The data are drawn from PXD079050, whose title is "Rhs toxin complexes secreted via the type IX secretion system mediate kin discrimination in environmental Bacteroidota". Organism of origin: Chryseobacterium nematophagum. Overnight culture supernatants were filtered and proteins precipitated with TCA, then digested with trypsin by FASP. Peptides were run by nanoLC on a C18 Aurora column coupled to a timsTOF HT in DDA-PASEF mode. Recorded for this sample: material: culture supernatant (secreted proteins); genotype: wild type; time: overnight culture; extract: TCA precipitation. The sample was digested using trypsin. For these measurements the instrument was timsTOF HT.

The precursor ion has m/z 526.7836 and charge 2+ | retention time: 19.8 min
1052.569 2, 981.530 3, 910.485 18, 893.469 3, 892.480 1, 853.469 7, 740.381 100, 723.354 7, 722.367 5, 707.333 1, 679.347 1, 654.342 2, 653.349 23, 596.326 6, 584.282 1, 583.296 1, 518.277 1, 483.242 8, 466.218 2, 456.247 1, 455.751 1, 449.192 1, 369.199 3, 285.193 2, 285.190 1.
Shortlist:
* AAGISGLNGHR (99%)
Modified residues: none | Formula: C43H73N17O14 | Calculated monoisotopic mass: 1051.5523 Da | Mass error: +0.3 ppm | Bonds covered: 8 of 10 | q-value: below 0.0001 | From protein: Phosphoserine aminotransferase (serC, A0A3M7LCU4) | Protein positions: 315-325 | Organism: Chryseobacterium nematophagum | Precursor neutral mass: 1051.553 Da
Peak annotations: 369.199 y3 | 455.751 y9²⁺ | 466.218 y4-NH3 | 483.242 y4 | 518.277 parent-NH3²⁺ | 596.326 y5 | 653.349 y6 | 722.367 y7-H2O | 723.354 y7-NH3 | 740.381 y7 | 853.469 y8 | 892.480 y9-H2O | 893.469 y9-NH3 | 910.485 y9 | 981.530 y10